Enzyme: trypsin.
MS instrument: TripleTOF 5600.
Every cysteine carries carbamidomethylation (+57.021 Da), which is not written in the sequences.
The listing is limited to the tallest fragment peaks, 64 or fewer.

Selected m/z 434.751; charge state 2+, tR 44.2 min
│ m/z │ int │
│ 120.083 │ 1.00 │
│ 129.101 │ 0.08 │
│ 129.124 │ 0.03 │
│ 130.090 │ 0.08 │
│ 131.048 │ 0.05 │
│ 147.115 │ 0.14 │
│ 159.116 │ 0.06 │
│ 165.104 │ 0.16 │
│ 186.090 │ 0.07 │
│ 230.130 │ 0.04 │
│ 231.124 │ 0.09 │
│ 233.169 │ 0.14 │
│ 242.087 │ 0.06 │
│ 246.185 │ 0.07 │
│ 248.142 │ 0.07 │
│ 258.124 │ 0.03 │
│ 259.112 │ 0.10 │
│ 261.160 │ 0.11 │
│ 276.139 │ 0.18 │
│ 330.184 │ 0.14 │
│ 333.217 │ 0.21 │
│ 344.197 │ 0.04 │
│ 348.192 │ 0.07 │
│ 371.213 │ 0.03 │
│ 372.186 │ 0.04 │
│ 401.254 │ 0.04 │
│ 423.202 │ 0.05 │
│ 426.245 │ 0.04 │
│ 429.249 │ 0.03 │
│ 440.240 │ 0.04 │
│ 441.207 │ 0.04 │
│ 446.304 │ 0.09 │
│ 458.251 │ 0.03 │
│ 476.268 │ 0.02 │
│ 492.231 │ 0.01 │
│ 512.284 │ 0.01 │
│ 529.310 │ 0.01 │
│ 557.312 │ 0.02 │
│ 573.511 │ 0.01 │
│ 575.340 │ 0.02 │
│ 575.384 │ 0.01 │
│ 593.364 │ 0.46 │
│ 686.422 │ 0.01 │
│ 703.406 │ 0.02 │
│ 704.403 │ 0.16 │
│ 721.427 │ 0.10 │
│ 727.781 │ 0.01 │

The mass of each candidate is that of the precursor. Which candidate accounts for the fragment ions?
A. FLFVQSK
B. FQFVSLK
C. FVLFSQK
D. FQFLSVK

Option D.

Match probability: 0.99
Matched peaks: 120.083 is imm F; 130.090 is y1-NH3; 147.115 is y1; 233.169 is int. FL-CO; 246.185 is y2; 248.142 is a2; 258.124 is b2-H2O; 259.112 is b2-NH3; 261.160 is int. FL; 276.139 is b2; 333.217 is y3; 423.202 is b3; 426.245 is precursor-NH3++; 446.304 is y4; 593.364 is y5; 704.403 is y6-NH3; 721.427 is y6